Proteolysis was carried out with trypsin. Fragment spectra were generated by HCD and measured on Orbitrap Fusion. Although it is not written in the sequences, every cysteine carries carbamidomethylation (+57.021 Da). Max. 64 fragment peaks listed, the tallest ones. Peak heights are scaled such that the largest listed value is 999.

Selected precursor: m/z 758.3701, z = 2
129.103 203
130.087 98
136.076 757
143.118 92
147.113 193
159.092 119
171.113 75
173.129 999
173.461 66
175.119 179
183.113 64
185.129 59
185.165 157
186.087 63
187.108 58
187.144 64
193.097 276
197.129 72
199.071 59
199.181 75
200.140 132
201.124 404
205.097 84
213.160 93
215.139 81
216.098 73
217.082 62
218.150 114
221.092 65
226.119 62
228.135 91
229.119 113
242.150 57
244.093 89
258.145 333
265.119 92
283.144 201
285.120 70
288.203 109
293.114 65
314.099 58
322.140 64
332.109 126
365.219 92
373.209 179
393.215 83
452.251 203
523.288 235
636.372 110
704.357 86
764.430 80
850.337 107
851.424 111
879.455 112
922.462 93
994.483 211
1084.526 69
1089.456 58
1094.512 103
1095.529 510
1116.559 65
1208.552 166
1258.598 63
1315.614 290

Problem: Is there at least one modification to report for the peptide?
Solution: The answer is no.

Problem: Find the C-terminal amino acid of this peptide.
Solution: Lysine (K).

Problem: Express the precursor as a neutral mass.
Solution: With 1.00728 as the proton mass, (m/z − 1.00728) × 2 = 1514.726 Da.

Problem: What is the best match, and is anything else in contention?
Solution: SLGYTDDQIASFAK
Match confidence: 99%

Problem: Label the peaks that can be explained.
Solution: 129.103: y1-H2O; 130.087: y1-NH3; 136.076: immonium Y; 143.118: int LG-CO; 147.113: y1; 171.113: int LG; 173.129: a2; 183.113: b2-H2O; 185.129: int IA; 193.097: int GY-CO; 199.071: int TD-H2O; 200.140: y2-H2O; 201.124: b2; 216.098: int DQ-CO; 217.082: int TD; 218.150: y2; 221.092: int GY; 242.150: int QI; 244.093: int DQ; 258.145: b3; 265.119: int YT; 314.099: int TDD-H2O; 322.140: int GYT; 332.109: int TDD; 365.219: y3; 452.251: y4; 523.288: y5; 636.372: y6; 764.430: y7; 879.455: y8; 994.483: y9; 1095.529: y10; 1258.598: y11; 1315.614: y12